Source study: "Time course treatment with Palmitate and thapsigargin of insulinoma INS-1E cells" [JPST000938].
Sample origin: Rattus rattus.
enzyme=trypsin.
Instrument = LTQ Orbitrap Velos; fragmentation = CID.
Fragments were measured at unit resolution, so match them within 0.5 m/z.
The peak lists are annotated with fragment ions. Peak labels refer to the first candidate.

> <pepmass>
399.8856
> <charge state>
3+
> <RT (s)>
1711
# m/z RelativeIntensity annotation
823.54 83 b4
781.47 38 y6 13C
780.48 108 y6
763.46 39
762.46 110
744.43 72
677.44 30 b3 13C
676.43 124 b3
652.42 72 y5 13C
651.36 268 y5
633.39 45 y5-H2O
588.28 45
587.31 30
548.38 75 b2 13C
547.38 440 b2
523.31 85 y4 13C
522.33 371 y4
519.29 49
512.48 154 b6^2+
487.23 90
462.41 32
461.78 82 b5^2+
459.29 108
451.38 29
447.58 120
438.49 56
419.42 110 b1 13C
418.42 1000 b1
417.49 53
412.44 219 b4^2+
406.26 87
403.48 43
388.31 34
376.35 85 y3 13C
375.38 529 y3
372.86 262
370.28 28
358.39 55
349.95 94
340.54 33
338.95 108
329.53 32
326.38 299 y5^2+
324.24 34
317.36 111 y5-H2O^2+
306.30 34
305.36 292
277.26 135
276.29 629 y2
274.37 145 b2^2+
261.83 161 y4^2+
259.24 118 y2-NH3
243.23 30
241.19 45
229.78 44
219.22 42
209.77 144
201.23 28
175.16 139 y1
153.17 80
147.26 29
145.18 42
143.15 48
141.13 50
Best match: (+304.21)-LEEM(+15.99)VTR 0.99
Elemental formula: C43[13C]7H88N13[15N]O17S
Monoisotopic mass: 1196.6378 Da
Precursor error: -2.3 ppm
Explained intensity: 67%
Backbone bonds with an ion: 6 of 6
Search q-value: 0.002
Observed mass: 1196.635 Da